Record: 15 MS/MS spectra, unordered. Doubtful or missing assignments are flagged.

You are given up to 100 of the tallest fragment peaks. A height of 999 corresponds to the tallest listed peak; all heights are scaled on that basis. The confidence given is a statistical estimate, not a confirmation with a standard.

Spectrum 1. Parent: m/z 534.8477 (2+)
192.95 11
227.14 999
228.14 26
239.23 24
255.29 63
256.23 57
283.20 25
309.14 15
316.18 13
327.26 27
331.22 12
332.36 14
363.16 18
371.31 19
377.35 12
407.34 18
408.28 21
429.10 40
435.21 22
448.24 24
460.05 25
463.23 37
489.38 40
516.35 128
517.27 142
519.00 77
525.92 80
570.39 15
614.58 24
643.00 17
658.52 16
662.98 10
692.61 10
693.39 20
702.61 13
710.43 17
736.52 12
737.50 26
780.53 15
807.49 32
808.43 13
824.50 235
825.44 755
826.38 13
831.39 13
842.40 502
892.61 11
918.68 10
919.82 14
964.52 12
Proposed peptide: unassigned
Neutral mass: 1067.681 Da

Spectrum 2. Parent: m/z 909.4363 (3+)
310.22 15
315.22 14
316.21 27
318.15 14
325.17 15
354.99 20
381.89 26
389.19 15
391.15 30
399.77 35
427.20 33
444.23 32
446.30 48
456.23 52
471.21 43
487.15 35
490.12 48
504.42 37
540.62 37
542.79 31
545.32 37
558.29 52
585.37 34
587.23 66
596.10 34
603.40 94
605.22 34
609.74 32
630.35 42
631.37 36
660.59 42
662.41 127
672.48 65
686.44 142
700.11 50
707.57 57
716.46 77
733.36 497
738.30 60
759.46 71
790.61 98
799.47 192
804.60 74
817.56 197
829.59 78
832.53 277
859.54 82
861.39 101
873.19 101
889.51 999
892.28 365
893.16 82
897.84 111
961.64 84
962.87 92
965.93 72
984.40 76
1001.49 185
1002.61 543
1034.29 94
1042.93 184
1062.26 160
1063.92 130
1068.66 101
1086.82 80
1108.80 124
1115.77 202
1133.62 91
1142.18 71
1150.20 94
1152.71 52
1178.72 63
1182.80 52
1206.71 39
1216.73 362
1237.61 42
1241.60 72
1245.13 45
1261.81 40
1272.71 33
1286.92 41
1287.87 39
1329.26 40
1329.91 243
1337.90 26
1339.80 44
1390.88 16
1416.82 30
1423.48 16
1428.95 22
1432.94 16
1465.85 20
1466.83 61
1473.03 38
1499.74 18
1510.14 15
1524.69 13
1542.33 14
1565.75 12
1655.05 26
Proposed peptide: unidentified
Neutral mass: 2725.287 Da

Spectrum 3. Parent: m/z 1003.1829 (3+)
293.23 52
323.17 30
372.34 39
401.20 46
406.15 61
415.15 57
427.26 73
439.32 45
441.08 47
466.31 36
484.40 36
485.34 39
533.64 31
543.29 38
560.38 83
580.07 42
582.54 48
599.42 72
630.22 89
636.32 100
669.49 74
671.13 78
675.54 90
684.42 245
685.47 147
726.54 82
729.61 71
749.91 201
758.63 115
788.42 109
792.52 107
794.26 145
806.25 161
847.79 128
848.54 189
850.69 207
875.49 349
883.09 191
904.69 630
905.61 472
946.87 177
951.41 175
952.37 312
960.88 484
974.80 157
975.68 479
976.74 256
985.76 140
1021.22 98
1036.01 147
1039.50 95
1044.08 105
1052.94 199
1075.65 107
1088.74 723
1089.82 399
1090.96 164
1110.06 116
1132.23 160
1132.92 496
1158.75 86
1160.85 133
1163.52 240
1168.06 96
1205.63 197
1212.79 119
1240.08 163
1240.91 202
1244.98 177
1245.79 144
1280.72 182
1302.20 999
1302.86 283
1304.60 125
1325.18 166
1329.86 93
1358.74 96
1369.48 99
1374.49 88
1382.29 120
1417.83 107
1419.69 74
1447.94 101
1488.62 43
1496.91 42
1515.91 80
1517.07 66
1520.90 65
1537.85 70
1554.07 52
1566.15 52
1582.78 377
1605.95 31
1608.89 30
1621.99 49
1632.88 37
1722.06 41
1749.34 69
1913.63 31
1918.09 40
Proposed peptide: EYIPSVEAGLKDAM[Oxidation]ENGVLAGYPLIDVK, 0.90
Elemental formula: C135H215N31O44S; Bonds covered: 10 of 27; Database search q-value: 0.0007; Neutral mass: 3006.527 Da
Peaks accounted for: 293.23 b2, 406.15 b3, 485.34 b4-H2O, 684.42 y6, 847.79 y7, 904.69 y8, 960.88 b18++, 975.68 y9, 976.74 y9 13C, 1052.94 b20++, 1088.74 y10, 1089.82 y10 13C, 1244.98 y12, 1245.79 y12 13C, 1302.86 b12, 1520.90 b14, 1632.88 b15-NH3

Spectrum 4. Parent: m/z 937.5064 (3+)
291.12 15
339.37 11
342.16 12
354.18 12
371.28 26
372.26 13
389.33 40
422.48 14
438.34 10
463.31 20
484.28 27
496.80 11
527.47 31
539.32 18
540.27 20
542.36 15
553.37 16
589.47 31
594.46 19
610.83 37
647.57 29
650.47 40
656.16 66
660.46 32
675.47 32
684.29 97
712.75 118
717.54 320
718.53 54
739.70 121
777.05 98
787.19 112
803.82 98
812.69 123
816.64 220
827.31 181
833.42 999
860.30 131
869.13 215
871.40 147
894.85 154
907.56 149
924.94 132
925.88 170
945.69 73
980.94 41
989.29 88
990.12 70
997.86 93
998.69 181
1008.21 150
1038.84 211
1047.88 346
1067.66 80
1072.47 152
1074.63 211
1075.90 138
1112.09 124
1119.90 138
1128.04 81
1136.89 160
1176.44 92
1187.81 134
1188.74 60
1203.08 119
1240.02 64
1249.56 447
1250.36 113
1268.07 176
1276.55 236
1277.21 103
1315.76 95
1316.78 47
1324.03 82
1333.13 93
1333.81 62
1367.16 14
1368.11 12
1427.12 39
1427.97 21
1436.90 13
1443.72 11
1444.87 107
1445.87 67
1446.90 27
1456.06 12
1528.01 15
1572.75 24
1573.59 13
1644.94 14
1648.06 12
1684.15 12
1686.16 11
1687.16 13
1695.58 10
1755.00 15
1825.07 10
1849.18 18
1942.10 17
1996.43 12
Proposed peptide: EALPKEEAEKLKEQLEEVGATVEIK, 0.50; else EALPKEEAEKLKEQLEEVGATVELK, 0.50
Neutral mass: 2809.497 Da
Peaks accounted for under the best match: 371.28 y3-H2O, 389.33 y3, 589.47 y5, 650.47 b6-H2O, 660.46 y6, 684.29 b12++, 717.54 y7, 718.53 y7 13C, 739.70 b13-H2O++, 787.19 y14++, 803.82 b14-H2O++, 812.69 b14++, 816.64 y8, 833.42 y22+++, 860.30 b15-H2O++, 869.13 b15++, 894.85 y24+++, 907.56 y16++, 945.69 y9, 989.29 b17-H2O++, 1038.84 b18-H2O++, 1047.88 b18++, 1072.47 y19++, 1074.63 y10, 1136.89 y20++, 1187.81 y11, 1188.74 y11 13C, 1249.56 y22++, 1276.55 b23++, 1315.76 y12, 1316.78 y12 13C, 1324.03 b24-H2O++, 1333.13 b24++ or y24-NH3++, 1444.87 y13, 1445.87 y13 13C, 1572.75 y14, 1573.59 y14 13C

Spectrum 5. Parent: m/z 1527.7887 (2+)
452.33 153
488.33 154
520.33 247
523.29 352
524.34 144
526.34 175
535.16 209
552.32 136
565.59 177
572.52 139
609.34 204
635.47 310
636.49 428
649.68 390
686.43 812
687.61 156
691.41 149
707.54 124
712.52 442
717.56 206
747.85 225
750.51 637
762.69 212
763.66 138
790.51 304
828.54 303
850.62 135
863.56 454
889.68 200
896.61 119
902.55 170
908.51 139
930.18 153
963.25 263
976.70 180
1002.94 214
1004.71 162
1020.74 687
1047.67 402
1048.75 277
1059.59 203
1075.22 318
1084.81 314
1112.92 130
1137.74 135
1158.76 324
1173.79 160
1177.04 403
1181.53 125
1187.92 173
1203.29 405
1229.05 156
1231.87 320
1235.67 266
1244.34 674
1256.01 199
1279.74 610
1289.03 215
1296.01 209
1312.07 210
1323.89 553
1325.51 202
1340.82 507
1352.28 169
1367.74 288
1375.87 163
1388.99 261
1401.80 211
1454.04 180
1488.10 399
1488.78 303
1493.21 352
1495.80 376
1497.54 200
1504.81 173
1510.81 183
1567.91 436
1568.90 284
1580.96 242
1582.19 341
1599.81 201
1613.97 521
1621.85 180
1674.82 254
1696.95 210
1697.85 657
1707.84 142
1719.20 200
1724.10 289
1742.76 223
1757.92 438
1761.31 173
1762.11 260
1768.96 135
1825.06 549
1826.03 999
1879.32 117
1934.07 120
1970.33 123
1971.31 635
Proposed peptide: LQANAAPIQLPIGAEDEFEAIIDLVEM[Oxidation]K, 0.90
Elemental formula: C136H220N32O45S; Bonds covered: 10 of 27; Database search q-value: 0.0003; Neutral mass: 3053.563 Da
Peaks accounted for: 552.32 b6-NH3, 635.47 y5, 750.51 y6, 863.56 y7, 889.68 b9-H2O, 976.70 y8, 1020.74 b10, 1047.67 y9, 1048.75 y9 13C, 1158.76 y10-H2O, 1323.89 y11, 1488.10 b15, 1567.91 y13, 1568.90 y13 13C, 1696.95 y14, 1825.06 y16

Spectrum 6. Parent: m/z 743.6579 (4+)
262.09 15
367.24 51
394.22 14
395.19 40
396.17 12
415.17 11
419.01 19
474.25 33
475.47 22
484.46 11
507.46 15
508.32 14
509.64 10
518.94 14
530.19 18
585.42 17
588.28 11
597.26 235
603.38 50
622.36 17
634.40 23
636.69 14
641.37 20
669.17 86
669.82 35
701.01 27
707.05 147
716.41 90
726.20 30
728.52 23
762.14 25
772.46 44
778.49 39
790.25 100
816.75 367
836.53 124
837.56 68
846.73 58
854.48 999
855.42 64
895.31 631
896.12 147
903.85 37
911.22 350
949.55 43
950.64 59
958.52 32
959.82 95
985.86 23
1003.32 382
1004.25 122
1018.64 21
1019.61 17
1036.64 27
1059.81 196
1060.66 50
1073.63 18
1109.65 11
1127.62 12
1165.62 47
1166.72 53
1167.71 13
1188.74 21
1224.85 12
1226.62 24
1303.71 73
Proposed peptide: QLGIIDDVISEPLGGAHKDIEQQALAIK, 0.90
Elemental formula: C131H219N35O43; Bonds covered: 7 of 27; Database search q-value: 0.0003; Neutral mass: 2970.602 Da
Peaks accounted for: 395.19 b4-NH3, 396.17 b4-NH3 13C, 597.26 y17+++, 669.17 y19+++, 707.05 y20+++, 790.25 y15++ or b16++, 816.75 y23+++, 836.53 b8-H2O, 837.56 b8-H2O 13C, 846.73 y16++, 854.48 b8, 855.42 b8 13C, 895.31 y17++, 911.22 y26+++, 949.55 b9-H2O, 959.82 y18++, 1003.32 y19++, 1059.81 y20++

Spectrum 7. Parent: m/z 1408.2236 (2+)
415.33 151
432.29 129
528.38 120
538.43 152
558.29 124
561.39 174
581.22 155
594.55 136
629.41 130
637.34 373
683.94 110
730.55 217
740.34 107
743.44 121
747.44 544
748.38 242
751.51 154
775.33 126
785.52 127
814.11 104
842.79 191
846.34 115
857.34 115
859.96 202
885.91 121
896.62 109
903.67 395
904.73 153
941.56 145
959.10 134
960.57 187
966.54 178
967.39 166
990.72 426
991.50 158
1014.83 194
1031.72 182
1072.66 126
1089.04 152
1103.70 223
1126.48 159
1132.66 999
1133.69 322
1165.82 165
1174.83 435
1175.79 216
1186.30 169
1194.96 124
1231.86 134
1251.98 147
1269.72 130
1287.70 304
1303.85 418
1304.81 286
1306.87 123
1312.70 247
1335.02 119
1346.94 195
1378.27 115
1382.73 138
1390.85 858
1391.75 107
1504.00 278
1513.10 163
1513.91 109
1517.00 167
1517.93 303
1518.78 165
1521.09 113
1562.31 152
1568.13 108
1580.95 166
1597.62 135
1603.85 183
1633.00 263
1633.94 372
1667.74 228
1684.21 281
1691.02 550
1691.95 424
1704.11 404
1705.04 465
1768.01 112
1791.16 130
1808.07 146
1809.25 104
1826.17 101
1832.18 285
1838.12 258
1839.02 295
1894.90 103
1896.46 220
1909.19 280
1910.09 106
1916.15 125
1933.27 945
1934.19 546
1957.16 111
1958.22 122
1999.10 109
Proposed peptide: EIANQVLDTKAETVEALMETTLPNGK, 0.99
Elemental formula: C120H203N31O44S; Bonds covered: 14 of 25; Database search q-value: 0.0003; Neutral mass: 2814.433 Da
Peaks accounted for: 415.33 y4, 528.38 y5 or a5, 538.43 b5-H2O, 730.55 y7, 751.51 b7-NH3, 990.72 y9, 1103.70 y10, 1165.82 b11-H2O, 1174.83 y11, 1175.79 y11 13C, 1194.96 y22++, 1251.98 y23++, 1303.85 y12, 1304.81 y12 13C, 1504.00 y14, 1513.10 b14, 1513.91 b14 13C, 1633.00 y15, 1704.11 y16, 1705.04 y16 13C, 1808.07 b17-H2O, 1809.25 b17-H2O 13C, 1826.17 b17, 1832.18 y17, 1916.15 y18-NH3, 1933.27 y18, 1934.19 y18 13C, 1957.16 b18, 1958.22 b18 13C

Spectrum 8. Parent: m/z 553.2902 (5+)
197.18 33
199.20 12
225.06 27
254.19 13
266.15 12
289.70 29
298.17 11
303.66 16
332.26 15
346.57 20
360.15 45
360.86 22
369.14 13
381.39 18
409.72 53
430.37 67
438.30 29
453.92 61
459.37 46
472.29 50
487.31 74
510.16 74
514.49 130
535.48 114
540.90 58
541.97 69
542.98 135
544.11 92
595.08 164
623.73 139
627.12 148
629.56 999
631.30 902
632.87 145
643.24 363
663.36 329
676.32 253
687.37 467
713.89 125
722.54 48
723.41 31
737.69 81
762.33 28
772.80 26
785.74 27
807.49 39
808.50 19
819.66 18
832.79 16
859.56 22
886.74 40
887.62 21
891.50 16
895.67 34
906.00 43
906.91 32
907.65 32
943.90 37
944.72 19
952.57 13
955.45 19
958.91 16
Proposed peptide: QLGSTHIVVGRPITQSDNPVESYHK, 0.99
Elemental formula: C120H192N36O39; Bonds covered: 8 of 24; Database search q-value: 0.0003; Neutral mass: 2761.415 Da
Peaks accounted for: 623.73 b12++, 643.24 y17+++, 663.36 y5, 676.32 y18+++, 713.89 y19+++, 762.33 y6, 859.56 y7, 895.67 b17++

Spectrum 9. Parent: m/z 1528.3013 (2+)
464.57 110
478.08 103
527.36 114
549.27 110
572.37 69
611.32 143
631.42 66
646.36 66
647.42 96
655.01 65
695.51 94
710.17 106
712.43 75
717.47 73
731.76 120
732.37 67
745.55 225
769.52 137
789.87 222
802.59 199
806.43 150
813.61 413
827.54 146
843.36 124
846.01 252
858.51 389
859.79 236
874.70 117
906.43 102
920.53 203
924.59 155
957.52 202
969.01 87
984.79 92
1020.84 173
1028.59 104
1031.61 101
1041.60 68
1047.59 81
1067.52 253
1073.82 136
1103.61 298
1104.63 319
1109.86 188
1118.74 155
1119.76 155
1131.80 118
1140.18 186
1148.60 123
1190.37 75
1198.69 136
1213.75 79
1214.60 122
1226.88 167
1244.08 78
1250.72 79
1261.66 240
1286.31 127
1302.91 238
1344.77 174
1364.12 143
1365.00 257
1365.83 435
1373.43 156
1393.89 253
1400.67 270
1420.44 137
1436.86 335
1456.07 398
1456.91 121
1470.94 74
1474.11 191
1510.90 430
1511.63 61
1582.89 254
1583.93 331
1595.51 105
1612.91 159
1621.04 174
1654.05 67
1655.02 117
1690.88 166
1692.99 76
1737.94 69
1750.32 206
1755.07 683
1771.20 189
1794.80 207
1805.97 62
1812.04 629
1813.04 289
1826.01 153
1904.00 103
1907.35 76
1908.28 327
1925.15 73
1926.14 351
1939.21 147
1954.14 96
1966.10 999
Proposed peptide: LVVVGGGYIGSELGTAFANFGSEVTILEGAK, 0.90
Elemental formula: C139H219N33O44; Bonds covered: 12 of 30; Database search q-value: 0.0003; Neutral mass: 3054.588 Da
Peaks accounted for: 717.47 a8, 731.76 y7, 745.55 b8, 813.61 y8-NH3, 827.54 y16++, 858.51 b9, 984.79 b11-H2O, 1028.59 y10-H2O, 1103.61 y11, 1131.80 b12, 1226.88 b13-H2O, 1250.72 y12, 1365.00 y13, 1582.89 y15, 1621.04 b17, 1654.05 y16, 1737.94 y17-NH3, 1755.07 y17, 1805.97 b19, 1812.04 y18, 1813.04 y18 13C

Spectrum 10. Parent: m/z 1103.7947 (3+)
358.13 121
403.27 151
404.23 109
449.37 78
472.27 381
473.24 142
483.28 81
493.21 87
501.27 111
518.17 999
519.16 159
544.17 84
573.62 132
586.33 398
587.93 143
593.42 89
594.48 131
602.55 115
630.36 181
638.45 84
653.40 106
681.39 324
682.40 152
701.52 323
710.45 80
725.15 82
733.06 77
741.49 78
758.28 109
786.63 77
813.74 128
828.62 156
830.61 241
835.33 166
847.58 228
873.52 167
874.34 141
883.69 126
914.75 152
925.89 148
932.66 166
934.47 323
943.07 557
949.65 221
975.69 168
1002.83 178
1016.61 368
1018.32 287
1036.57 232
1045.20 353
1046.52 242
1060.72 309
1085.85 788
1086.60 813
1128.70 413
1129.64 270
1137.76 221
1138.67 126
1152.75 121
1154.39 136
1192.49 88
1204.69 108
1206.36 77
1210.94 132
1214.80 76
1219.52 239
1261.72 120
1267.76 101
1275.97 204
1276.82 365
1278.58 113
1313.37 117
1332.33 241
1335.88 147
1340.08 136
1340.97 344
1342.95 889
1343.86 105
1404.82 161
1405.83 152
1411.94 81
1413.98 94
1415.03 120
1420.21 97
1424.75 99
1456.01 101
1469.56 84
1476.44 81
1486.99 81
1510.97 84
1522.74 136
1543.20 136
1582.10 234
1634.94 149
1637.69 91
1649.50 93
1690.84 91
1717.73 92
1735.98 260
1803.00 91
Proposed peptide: [Gln->pyro-Glu]-QQNEFQDYGQGFGGQQSGQNNSYNNSSNTK, 0.90
Elemental formula: C136H193N43O55; Bonds covered: 11 of 29; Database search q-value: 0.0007; Neutral mass: 3308.362 Da
Peaks accounted for: 449.37 y4, 483.28 b4, 630.36 b5, 741.49 b6-NH3, 758.28 b6, 873.52 b7, 914.75 y17++, 943.07 y18++, 1016.61 y19++, 1018.32 b8-H2O, 1045.20 y20++, 1128.70 y10 or y22-H2O++, 1137.76 y22++, 1219.52 y23++, 1276.82 y24++, 1278.58 b11, 1340.97 y25++, 1413.98 y26++, 1582.10 b29++

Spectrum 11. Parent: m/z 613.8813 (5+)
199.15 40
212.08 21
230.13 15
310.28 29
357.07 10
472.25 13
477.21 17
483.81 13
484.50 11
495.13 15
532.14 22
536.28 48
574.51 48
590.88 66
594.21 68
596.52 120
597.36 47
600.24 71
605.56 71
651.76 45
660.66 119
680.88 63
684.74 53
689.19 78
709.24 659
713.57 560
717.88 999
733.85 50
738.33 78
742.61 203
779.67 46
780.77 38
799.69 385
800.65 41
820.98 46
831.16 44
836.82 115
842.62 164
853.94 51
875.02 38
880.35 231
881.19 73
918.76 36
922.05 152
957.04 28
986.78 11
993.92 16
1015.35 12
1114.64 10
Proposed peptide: VVDNNQGGGTHYYPNNHGKFDSQPEYK, 0.99
Elemental formula: C134H189N39O45; Bonds covered: 7 of 26; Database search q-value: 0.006; Neutral mass: 3064.370 Da
Peaks accounted for: 199.15 b2, 310.28 y2, 536.28 y4, 742.61 y18+++, 799.69 y21+++, 831.16 y14++, 880.35 y23+++

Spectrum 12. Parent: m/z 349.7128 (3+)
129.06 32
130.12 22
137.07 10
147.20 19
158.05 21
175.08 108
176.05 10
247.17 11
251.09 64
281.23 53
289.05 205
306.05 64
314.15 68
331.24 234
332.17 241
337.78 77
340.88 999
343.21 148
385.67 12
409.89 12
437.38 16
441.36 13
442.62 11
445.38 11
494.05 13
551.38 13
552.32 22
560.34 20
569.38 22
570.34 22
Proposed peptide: not identified
Neutral mass: 1046.117 Da

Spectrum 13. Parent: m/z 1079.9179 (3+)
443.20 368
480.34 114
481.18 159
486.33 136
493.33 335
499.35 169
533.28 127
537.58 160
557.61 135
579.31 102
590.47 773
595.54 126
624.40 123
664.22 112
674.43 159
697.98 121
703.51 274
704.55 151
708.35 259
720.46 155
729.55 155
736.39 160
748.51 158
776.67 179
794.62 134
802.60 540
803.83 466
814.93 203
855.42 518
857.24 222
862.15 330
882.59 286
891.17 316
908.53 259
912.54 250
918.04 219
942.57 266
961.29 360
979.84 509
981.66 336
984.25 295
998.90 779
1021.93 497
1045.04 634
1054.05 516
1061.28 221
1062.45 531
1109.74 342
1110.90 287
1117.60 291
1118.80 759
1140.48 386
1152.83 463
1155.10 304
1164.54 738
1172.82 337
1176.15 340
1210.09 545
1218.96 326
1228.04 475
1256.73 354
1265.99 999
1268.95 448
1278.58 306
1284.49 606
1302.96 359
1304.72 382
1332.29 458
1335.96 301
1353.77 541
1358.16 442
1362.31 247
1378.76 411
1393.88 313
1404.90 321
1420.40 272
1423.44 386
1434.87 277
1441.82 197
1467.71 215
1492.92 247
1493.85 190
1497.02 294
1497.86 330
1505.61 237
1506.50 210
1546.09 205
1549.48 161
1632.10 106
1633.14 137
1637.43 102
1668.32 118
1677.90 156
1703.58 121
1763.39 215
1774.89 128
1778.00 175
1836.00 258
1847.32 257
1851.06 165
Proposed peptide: not identified
Neutral mass: 3236.732 Da

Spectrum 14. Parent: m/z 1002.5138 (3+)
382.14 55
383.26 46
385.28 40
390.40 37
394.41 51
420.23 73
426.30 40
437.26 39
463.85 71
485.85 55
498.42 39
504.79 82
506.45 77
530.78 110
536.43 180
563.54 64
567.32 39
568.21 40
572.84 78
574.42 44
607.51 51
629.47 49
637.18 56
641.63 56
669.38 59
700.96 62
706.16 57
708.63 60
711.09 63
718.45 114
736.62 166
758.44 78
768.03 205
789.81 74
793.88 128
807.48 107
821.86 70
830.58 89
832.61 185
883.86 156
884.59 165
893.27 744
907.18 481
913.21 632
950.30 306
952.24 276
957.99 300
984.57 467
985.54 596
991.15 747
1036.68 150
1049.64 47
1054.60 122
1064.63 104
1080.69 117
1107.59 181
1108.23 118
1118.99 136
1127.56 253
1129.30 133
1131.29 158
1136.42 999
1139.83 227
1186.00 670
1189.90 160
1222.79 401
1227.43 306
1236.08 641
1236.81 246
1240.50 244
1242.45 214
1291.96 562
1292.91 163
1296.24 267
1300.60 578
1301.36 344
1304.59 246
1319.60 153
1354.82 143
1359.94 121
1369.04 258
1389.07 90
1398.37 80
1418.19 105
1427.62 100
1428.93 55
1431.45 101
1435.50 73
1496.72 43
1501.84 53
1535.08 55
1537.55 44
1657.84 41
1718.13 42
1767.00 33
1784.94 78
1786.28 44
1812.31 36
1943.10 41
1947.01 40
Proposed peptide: no reliable match
Neutral mass: 3004.520 Da

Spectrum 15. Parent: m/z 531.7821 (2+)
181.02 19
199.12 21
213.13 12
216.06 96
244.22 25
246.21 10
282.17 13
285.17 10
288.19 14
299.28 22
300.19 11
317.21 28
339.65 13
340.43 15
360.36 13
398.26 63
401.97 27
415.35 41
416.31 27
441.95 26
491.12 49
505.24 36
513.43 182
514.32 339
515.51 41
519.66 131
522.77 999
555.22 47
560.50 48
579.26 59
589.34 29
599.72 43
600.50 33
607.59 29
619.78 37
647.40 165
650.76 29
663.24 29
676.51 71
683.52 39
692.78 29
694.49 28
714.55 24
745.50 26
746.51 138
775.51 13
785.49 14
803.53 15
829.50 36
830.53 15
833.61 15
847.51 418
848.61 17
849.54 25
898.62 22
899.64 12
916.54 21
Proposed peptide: SQTVSNWLK, 0.95
Elemental formula: C47H75N13O15; Bonds covered: 5 of 8; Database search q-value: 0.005; Neutral mass: 1061.550 Da
Peaks accounted for: 199.12 b2-NH3, 216.06 b2, 299.28 b3-H2O, 317.21 b3, 398.26 b4-H2O, 522.77 prec-H2O++, 560.50 y4, 589.34 a6, 647.40 y5, 746.51 y6, 829.50 y7-H2O, 847.51 y7, 848.61 y7 13C, 898.62 b8-H2O, 899.64 b8-H2O 13C, 916.54 b8

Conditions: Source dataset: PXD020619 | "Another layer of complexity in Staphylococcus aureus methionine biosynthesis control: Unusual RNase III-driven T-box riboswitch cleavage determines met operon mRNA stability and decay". The sample originates from Staphylococcus aureus subsp. aureus str. Newman. The study examines how a T-box riboswitch and RNase III/RNase J-mediated RNA decay control the methionine biosynthesis operon metICFE-mdh in Staphylococcus aureus. For proteomics, bacteria grown in chemically defined medium without methionine were given methionine and sampled over time, both for label-free protein quantification and for protein half-life determination by a SILAC-style heavy/light arginine and lysine medium switch. Protease used: trypsin. MS2 resolution: low (0.5 m/z tolerance).